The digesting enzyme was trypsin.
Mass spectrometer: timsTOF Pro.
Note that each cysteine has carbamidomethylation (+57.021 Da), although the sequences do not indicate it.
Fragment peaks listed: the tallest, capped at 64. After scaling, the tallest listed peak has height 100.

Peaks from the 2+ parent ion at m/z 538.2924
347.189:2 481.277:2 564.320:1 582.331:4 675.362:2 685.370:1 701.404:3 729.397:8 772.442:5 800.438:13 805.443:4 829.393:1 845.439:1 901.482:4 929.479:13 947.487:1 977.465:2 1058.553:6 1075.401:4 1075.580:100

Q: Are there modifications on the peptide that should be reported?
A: No modification to report.

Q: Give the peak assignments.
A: {"y3 +AEK": 347.189, "y7": 805.443, "y8++ +R": 481.277, "b5": 582.331, "b6 +F": 729.397, "b7 +A": 800.438, "b8 +E": 929.479, "b5-H2O": 564.320, "a6": 701.404, "a7": 772.442, "a8": 901.482, "precursor": 1075.580}

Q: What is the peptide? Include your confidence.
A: {"NRPLTFAEK": "99%"}

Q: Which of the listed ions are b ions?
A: b5, b6, b7 and b8.